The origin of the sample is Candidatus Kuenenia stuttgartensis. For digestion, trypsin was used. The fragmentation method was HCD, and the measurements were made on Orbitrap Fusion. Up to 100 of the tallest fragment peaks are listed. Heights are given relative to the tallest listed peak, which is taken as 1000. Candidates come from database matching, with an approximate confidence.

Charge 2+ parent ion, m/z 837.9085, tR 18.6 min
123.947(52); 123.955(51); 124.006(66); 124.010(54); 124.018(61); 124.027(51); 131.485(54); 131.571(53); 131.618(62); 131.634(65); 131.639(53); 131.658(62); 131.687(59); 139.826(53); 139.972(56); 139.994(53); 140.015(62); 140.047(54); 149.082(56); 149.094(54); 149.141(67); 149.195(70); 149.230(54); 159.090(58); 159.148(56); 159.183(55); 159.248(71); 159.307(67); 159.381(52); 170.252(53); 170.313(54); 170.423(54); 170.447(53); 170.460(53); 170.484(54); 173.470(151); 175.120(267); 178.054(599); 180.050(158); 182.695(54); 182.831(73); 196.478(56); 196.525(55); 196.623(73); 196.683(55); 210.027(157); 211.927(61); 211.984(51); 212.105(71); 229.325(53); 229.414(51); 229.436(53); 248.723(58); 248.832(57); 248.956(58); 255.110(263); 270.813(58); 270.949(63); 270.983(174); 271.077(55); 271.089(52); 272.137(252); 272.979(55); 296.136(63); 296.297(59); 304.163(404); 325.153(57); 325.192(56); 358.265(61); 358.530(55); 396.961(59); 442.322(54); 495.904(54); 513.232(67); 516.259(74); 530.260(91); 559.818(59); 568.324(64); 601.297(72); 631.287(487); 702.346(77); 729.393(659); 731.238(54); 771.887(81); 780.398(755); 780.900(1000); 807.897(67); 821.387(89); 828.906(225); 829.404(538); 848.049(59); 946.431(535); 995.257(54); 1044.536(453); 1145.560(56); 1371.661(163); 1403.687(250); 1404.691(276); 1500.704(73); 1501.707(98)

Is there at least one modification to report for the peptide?
Nope.

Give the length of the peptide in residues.
14 amino acid residues.

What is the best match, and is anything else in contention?
DRPFDSIDKAPEER
Confidence in the match: firm
Not ruled out: none close

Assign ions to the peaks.
y13^2 isotope (780.900), y13^2 (780.398), y6 (729.393), p-NH3^2 (829.404), b8 (946.431), b5 (631.287), y9 (1044.536), y2 (304.163), y12 isotope (1404.691), y1 (175.120), b2-NH3 (255.110), b2 (272.137), y12 (1403.687), p-H2O^2 (828.906), b12 (1371.661), b13 isotope (1501.707), y4 (530.260), y13-NH3^2 (771.887), y12^2 (702.346), b4 (516.259), b13 (1500.704), y5 (601.297), y4-NH3 (513.232), b10 (1145.560)

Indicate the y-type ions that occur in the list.
y1, y2, y4, y5, y6, y9, y12 and y13.

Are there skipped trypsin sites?
1, namely after K9.

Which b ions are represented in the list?
b2, b4, b5, b8, b10, b12 and b13.

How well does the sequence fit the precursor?
Theoretical m/z = 837.9077, thus error = +0.9 ppm.